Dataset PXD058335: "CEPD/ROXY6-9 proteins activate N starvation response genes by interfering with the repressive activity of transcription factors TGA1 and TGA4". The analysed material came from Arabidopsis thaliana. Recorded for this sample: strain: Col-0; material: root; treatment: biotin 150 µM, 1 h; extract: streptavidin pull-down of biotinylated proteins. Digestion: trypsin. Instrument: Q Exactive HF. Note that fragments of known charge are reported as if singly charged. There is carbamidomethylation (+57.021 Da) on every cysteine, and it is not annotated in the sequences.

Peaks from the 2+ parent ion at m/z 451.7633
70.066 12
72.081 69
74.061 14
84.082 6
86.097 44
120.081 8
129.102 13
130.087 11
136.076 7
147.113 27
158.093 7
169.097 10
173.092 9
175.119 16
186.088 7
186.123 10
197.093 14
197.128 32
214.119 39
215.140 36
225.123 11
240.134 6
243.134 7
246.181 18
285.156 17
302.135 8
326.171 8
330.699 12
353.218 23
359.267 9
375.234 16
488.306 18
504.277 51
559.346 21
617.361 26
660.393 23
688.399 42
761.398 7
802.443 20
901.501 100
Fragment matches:
72.081  immonium V
86.097  immonium L/I
215.140  a2
147.113  y1
660.393  y6
559.346  y5
246.181  y2
488.306  y4
74.061  immonium T
129.102  y1-H2O
330.699  y6²⁺
225.123  b2-H2O
130.087  y1-NH3
359.267  y3
302.135  int(TAE)
326.171  b3-H2O
243.134  b2
84.082  immonium K-NH3
Best match: ELTAEIVK
Est. probability: 0.99
Alternatives: n/a
PTMs: none; Calculated monoisotopic mass: 901.5120 Da; Backbone bonds with an ion: 6 of 7; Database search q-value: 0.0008; Precursor neutral mass: 901.512 Da